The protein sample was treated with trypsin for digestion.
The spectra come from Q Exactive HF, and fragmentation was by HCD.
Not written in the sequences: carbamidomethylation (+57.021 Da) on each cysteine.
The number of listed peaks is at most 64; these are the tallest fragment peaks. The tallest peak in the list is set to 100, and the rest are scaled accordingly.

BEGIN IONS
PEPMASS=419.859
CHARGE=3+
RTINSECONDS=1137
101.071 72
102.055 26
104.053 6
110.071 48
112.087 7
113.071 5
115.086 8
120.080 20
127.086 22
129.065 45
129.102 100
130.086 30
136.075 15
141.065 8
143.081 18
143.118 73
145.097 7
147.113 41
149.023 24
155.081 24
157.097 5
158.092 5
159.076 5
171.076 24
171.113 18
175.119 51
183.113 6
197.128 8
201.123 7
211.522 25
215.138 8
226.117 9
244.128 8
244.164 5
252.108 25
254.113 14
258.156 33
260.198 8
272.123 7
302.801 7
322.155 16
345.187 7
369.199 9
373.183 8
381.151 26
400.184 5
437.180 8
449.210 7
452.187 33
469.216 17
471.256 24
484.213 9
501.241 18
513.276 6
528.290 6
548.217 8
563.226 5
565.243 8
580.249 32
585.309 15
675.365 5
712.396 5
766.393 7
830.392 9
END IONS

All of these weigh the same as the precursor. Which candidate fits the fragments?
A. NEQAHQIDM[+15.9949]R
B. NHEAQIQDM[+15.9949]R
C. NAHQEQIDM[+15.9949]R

B, sequence NHEAQIQDM[+15.9949]R. For the b and y ions, the match counts are 4 for A, 8 for B and 4 for C.

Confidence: 0.99
Assigned peaks:
m/z 101.071: Imm-Q
m/z 102.055: Imm-E
m/z 104.053: Imm-M
m/z 110.071: Imm-H
m/z 112.087: Imm-R-NH3
m/z 158.092: y1-NH3
m/z 175.119: y1
m/z 252.108: b2
m/z 258.156: y2-CH4SO
m/z 322.155: y2
m/z 373.183: y3-CH4SO
m/z 381.151: b3
m/z 437.180: y3
m/z 452.187: b4
m/z 501.241: y4-CH4SO
m/z 548.217: y4-NH3
m/z 563.226: b5-NH3
m/z 565.243: y4
m/z 580.249: b5